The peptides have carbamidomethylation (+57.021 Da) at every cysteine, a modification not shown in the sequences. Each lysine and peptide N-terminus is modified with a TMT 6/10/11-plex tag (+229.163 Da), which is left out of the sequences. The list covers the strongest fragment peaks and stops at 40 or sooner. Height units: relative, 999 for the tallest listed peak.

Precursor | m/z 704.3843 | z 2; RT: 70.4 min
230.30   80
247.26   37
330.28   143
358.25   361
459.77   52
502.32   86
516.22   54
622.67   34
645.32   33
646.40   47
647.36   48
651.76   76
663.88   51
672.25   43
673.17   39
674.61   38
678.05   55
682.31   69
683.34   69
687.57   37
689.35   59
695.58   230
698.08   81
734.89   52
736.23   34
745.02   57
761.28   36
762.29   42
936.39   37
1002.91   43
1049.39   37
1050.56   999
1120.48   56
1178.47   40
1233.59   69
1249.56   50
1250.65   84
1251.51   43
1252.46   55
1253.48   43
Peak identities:
m/z 1050.56: y9
m/z 358.25: b1 +Q
m/z 672.25: b4 +PGC
m/z 1049.39: b7 +YTL
m/z 1120.48: b8 +A
m/z 1233.59: b9 +L
m/z 330.28: a1
m/z 695.58: precursor-H2O++
Candidate sequences:
1. QPGCYTLALR - 99%
Modifications: only the fixed ones | Chemical formula: C59[13C]4H103N16[15N]O17S | Theoretical neutral mass: 1406.7543 Da | Precursor mass error: -0.2 ppm | Matched intensity: 54% | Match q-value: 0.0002 | Protein match: Chimaerin (Chn2, Q3V2R3) | Location: 88-97 | Species: Mus musculus | Observed mass: 1406.754 Da | Stretches of unproven order: P2-C4, Y5-L7

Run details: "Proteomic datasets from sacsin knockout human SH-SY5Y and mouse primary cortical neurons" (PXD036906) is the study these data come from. Taxonomy: Mus musculus. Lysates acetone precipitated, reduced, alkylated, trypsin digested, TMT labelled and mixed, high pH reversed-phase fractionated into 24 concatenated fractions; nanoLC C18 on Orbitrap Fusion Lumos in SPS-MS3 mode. The peptides result from digestion with trypsin. The fragments were produced by CID. MS2 resolution: low (0.5 m/z tolerance).